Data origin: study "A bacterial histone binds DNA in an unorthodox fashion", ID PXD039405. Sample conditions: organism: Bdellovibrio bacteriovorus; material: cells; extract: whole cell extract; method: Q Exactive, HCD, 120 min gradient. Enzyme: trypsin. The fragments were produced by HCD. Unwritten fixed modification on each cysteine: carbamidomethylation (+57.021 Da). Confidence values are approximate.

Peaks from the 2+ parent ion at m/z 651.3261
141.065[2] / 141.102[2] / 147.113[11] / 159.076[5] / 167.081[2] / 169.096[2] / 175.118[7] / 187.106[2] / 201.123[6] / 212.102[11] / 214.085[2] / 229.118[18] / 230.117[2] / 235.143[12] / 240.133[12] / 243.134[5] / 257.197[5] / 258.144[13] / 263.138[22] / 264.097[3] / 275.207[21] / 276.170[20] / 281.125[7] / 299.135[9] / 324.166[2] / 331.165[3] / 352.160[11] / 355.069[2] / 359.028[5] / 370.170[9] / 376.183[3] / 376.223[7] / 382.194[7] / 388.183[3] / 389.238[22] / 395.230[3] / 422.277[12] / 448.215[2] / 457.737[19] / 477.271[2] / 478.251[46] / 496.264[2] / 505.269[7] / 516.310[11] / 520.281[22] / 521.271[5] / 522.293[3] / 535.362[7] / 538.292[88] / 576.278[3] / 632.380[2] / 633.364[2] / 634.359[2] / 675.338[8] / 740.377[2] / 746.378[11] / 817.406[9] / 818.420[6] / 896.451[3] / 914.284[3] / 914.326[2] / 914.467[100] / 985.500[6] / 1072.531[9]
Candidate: GTASAPAAVQTGDR
Est. probability: 0.99
Modifications: none
Formula: C52H88N18O21
Theoretical neutral mass: 1300.6371 Da
Error: +0.4 ppm
Share of listed intensity explained: 34%
Backbone bonds with an ion: 10 of 13
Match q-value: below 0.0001
Protein match: Cell wall surface anchor family protein (Bd2439, Q6MKF5)
Residues: 874-887
Order taken from the database: G1-T2, T11-D13
What each peak is: 175.12 y1, 448.22 y4, 576.28 y5, 675.34 y6, 746.38 y7, 817.41 y8, 914.47 y9, 457.74 y9^2+, 985.50 y10, 1072.53 y11, 159.08 b2, 230.12 b3, 388.18 b5, 896.45 y9-18, 141.07 b2-18, 212.10 b3-18, 299.14 b4-18, 370.17 b5-18, 240.13 int. APA